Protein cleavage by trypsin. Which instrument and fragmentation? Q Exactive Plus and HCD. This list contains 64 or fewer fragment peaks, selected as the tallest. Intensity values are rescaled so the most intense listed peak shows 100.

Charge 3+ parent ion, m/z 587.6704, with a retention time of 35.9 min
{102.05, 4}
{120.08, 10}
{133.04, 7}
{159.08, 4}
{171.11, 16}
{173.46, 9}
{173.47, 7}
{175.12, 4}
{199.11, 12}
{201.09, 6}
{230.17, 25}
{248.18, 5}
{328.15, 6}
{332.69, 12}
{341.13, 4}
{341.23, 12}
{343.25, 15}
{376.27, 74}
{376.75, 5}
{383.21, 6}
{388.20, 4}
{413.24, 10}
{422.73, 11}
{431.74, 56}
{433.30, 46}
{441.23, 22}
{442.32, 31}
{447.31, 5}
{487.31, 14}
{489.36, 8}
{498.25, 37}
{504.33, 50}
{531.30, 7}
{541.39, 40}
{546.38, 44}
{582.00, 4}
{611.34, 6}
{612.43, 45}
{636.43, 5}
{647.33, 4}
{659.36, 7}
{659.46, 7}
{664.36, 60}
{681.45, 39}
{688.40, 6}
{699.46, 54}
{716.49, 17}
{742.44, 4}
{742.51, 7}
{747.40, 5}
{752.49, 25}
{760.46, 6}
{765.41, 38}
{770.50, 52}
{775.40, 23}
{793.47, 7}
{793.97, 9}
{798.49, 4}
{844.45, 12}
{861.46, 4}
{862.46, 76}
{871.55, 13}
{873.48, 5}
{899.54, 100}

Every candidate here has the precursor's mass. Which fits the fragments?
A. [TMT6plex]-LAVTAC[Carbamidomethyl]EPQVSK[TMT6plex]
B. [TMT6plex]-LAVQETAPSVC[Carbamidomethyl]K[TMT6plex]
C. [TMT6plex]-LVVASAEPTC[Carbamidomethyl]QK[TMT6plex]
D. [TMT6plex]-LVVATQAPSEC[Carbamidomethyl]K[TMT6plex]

It's C: [TMT6plex]-LVVASAEPTC[Carbamidomethyl]QK[TMT6plex]. Matched fragment ions of the b and y series: 2 for A, 2 for B, 15 for C and 5 for D.

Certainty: almost certain
Labelled peaks: 376.27 is y_1, 504.33 is y_2, 664.36 is y_3, 332.69 is y_3^2, 765.41 is y_4, 383.21 is y_4^2, 862.46 is y_5, 431.74 is y_5^2, 343.25 is b_1, 442.32 is b_2, 541.39 is b_3, 612.43 is b_4, 699.46 is b_5, 770.50 is b_6, 899.54 is b_7, 487.31 is y_2-NH3, 647.33 is y_3-NH3, 747.40 is y_4-H2O, 844.45 is y_5-H2O, 422.73 is y_5-H2O^2, 681.45 is b_5-H2O, 752.49 is b_6-H2O, 742.51 is a_6, 871.55 is a_7, 582.00 is p-NH3^3, 159.08 is int AS, 171.11 is int VA, 199.11 is int PT, 201.09 is int AE, 328.15 is int EPT, 102.05 is imm. E, 133.04 is imm. C(cam), 230.17 is intact tag